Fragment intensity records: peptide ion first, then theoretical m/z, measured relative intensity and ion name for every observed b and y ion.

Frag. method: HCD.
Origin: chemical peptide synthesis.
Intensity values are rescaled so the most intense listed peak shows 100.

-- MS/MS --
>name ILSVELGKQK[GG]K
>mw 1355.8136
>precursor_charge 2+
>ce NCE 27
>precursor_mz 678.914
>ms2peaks
147.113 / 13 [y1],
227.175 / 27 [b2],
314.207 / 19 [b3],
389.251 / 10 [y2],
517.309 / 12 [y3],
522.314 / 12 [y8(2+)],
542.318 / 15 [b5],
565.830 / 100 [y9(2+)],
622.372 / 39 [y10(2+)],
645.404 / 12 [y4],
655.403 / 6 [b6],
702.426 / 59 [y5],
815.510 / 39 [y6],
944.552 / 54 [y7],
1043.621 / 17 [y8],
1130.653 / 57 [y9],
1210.715 / 6 [b10]

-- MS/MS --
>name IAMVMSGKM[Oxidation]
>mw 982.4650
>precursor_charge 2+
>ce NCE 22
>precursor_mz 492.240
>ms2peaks
166.053 / 11 [y1],
185.128 / 65 [b2],
294.148 / 2 [y2],
316.169 / 40 [b3],
334.659 / 1 [y6(2+)],
351.170 / 12 [y3],
400.179 / 38 [y7(2+)],
415.237 / 24 [b4],
435.698 / 4 [y8(2+)],
438.202 / 35 [y4],
546.278 / 6 [b5],
569.242 / 100 [y5],
633.310 / 3 [b6],
668.311 / 63 [y6],
690.331 / 1 [b7],
799.351 / 97 [y7],
818.426 / 6 [b8],
870.388 / 40 [y8]

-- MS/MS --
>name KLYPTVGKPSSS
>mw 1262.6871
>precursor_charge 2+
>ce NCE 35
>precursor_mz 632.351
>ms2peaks
193.082 / 7 [y2],
242.186 / 31 [b2],
280.114 / 5 [y3],
377.167 / 83 [y4],
405.250 / 88 [b3],
430.230 / 53 [y9(2+)],
492.797 / 3 [b9(2+)],
502.302 / 2 [b4],
505.262 / 15 [y5],
511.761 / 25 [y10(2+)],
536.313 / 3 [b10(2+)],
562.283 / 49 [y6],
603.350 / 3 [b5],
661.352 / 24 [y7],
702.419 / 10 [b6],
759.440 / 5 [b7],
762.399 / 24 [y8],
859.452 / 100 [y9],
887.535 / 12 [b8],
1022.515 / 29 [y10],
1135.599 / 7 [y11]

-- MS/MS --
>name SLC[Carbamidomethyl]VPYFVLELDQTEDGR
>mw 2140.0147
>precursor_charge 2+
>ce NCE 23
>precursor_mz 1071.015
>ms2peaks
201.123 / 9 [b2],
232.140 / 12 [y2],
347.167 / 9 [y3],
361.154 / 94 [b3],
460.222 / 100 [b4],
476.210 / 9 [y4],
557.275 / 6 [b5],
577.258 / 15 [y5],
705.316 / 12 [y6],
720.339 / 6 [b6],
820.343 / 32 [y7],
841.407 / 59 [y14(2+)],
867.407 / 15 [b7],
890.941 / 15 [y15(2+)],
933.427 / 24 [y8],
966.475 / 18 [b8],
970.957 / 18 [y16(2+)],
1062.470 / 47 [y9],
1079.559 / 9 [b9],
1175.554 / 35 [y10],
1208.602 / 6 [b10],
1274.622 / 21 [y11],
1321.686 / 6 [b11],
1421.691 / 9 [y12],
1681.807 / 74 [y14]

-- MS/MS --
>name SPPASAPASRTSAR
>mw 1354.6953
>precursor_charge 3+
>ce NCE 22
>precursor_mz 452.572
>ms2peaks
185.092 / 12 [b2],
458.752 / 1 [y9(2+)],
502.268 / 4 [y10(2+)],
537.786 / 6 [y11(2+)],
586.313 / 100 [y12(2+)]

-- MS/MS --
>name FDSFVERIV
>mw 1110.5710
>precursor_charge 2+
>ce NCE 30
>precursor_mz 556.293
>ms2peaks
118.086 / 13 [y1],
231.170 / 6 [y2],
263.103 / 73 [b2],
350.135 / 28 [b3],
381.729 / 3 [y6(2+)],
387.271 / 16 [y3],
441.211 / 9 [b7(2+)],
516.314 / 52 [y4],
615.382 / 78 [y5],
762.451 / 39 [y6],
849.483 / 100 [y7],
881.415 / 8 [b7],
964.510 / 34 [y8],
994.499 / 4 [b8]

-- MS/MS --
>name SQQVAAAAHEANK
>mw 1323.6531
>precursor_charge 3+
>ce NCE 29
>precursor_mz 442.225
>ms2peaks
147.113 / 16 [y1],
216.098 / 100 [b2],
261.156 / 11 [y2],
299.651 / 17 [y5(2+)],
332.193 / 14 [y3],
335.169 / 14 [y6(2+)],
344.156 / 23 [b3],
370.688 / 29 [y7(2+)],
406.206 / 53 [y8(2+)],
432.720 / 3 [b9(2+)],
441.725 / 96 [y9(2+)],
443.225 / 10 [b4],
461.235 / 23 [y4],
491.259 / 47 [y10(2+)],
497.241 / 1 [b10(2+)],
555.289 / 17 [y11(2+)],
598.294 / 39 [y5],
669.331 / 41 [y6],
740.369 / 47 [y7],
811.406 / 41 [y8],
864.432 / 3 [b9],
882.443 / 66 [y9],
981.511 / 5 [y10]

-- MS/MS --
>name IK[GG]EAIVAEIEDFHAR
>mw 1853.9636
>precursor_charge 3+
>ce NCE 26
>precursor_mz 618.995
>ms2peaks
175.119 / 6 [y1],
192.111 / 2 [y3(2+)],
243.140 / 4 [b3(2+)],
246.156 / 11 [y2],
265.645 / 6 [y4(2+)],
323.159 / 7 [y5(2+)],
335.200 / 2 [b5(2+)],
356.229 / 11 [b2],
383.215 / 15 [y3],
384.734 / 12 [b6(2+)],
387.680 / 14 [y6(2+)],
420.253 / 20 [b7(2+)],
444.222 / 31 [y7(2+)],
484.774 / 22 [b8(2+)],
485.272 / 16 [b3],
508.743 / 15 [y8(2+)],
530.283 / 19 [y4],
541.316 / 6 [b9(2+)],
544.262 / 27 [y9(2+)],
556.309 / 13 [b4],
593.796 / 18 [y10(2+)],
605.838 / 2 [b10(2+)],
645.310 / 52 [y5],
650.338 / 7 [y11(2+)],
663.351 / 2 [b11(2+)],
669.393 / 53 [b5],
685.857 / 14 [y12(2+)],
750.378 / 44 [y13(2+)],
768.461 / 52 [b6],
774.353 / 100 [y6],
805.415 / 8 [b13(2+)],
839.499 / 32 [b7],
840.933 / 5 [b14(2+)],
871.447 / 22 [y14(2+)],
887.437 / 45 [y7],
968.541 / 60 [b8],
1016.480 / 27 [y8],
1081.625 / 4 [b9],
1087.517 / 28 [y9],
1186.585 / 6 [y10],
1325.695 / 2 [b11]

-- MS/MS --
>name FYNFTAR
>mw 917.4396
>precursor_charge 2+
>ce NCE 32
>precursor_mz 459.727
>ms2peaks
175.119 / 9 [y1],
246.156 / 4 [y2],
311.139 / 6 [b2],
347.204 / 10 [y3],
425.182 / 2 [b3],
494.272 / 21 [y4],
608.315 / 100 [y5],
771.378 / 30 [y6]

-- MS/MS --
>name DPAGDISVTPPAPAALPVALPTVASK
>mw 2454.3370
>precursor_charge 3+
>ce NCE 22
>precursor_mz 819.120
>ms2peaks
305.182 / 1 [y3],
456.173 / 2 [b5],
491.800 / 52 [y10(2+)],
548.342 / 6 [y11(2+)],
569.257 / 6 [b6],
602.351 / 8 [y6],
656.289 / 2 [b7],
667.906 / 11 [y14(2+)],
715.435 / 6 [y7],
755.357 / 7 [b8],
786.472 / 7 [y8],
800.477 / 10 [y17(2+)],
851.001 / 3 [y18(2+)],
856.405 / 20 [b9],
885.540 / 3 [y9],
982.593 / 100 [y10],
1095.677 / 3 [y11],
1121.547 / 19 [b12],
1166.714 / 2 [y12],
1334.804 / 2 [y14],
1360.674 / 7 [b15],
1473.758 / 10 [b16]